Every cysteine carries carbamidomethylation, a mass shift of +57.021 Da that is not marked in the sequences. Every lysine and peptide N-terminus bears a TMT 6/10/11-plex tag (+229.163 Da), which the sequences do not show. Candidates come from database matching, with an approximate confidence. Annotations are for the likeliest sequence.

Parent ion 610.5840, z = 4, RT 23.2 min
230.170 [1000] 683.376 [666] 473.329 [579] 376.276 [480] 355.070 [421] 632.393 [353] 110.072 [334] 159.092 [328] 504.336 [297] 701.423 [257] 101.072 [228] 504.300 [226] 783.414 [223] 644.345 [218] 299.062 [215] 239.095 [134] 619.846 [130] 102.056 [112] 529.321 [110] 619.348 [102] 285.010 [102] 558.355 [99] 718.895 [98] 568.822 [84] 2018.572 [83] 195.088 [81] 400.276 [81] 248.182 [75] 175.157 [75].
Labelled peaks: y_1 = 376.276 | y_2 = 504.336 | y_4 = 632.393 | b_4^2 = 504.300 | b_5^2 = 568.822 | b_6^2 = 619.348 | b_7^2 = 683.376 | b_8^2 = 718.895 | b_9^2 = 783.414 | Imm-Q = 101.072 | Imm-E = 102.056 | tag ion = 230.170 | b_6^2 isotope = 619.846
Ranked matches:
- QKYEETQAELEGAQK [high]
Mods: only the fixed ones
Calculated mass: 2438.3262 Da
Explained intensity: 56%
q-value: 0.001
Protein match: Myosin heavy chain, fast skeletal muscle (myhb, F1QVX3)
Taxon: Danio rerio
Precursor neutral mass: 2438.307 Da

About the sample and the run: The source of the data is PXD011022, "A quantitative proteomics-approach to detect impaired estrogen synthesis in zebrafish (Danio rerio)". Source organism: Danio rerio. Recorded for this sample: material: liver; time: 21 days exposure. The protease used was trypsin. Instrument | Q Exactive.